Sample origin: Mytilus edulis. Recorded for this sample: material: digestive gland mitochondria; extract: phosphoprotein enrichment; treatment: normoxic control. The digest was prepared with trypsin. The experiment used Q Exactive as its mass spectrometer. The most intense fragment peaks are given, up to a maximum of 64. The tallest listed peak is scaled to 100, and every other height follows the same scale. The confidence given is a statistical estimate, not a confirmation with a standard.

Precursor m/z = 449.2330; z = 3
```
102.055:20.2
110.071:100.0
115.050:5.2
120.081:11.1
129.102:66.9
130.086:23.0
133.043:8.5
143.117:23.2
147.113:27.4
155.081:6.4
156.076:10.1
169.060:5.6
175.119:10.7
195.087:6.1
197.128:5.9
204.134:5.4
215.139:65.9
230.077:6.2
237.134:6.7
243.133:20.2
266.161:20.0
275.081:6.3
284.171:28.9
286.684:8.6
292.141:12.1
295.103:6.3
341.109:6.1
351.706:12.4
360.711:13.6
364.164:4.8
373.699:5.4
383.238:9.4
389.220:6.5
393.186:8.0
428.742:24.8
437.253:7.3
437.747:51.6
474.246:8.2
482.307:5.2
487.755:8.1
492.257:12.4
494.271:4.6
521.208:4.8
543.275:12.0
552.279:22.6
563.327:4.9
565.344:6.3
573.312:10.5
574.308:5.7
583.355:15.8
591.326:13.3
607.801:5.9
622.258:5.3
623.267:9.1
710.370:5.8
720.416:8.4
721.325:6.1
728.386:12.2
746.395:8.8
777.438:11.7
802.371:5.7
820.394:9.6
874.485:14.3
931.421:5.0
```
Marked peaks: y1 +K = 147.113; y2 +H = 284.171; y3 +V = 383.238; y4 +V = 482.307; y5 +T = 583.355; y6 +H = 720.416; y6(2+) = 360.711; y7 +G = 777.438; y7(2+) = 389.220; y8 +P = 874.485; y8(2+) = 437.747; y11(2+) +GGD = 552.279; b2 +LE = 243.133; y1-18 = 129.102; y1-17 = 130.086; y2-18 = 266.161; y5-18 = 565.344; y6-18(2+) = 351.706; y8-18(2+) = 428.742; y11-18(2+) = 543.275; y12-18(2+) = 607.801; a2 = 215.139; internal GG = 115.050; internal PG = 155.081; internal GH = 195.087; internal GGD = 230.077; internal VH = 237.134; internal PGH = 292.141; internal PGHT = 393.186; internal HTVV = 437.253; internal PGHTV = 492.257; internal PGHTVV = 591.326; imm(E) = 102.055; imm(H) = 110.071
Peptide: LEGGDPGHTVVHK
Certainty: secure, 99%
Could also be: none in contention
Molecular formula: C58H92N18O19
Theoretical neutral mass: 1344.6786 Da
Precursor error: -1.1 ppm
Share of listed intensity explained: 74%
Bonds covered: 9 of 12
Protein's organism: Mytilus edulis
Measured neutral mass: 1344.677 Da
Order taken from the database: L1-E2, G3-D5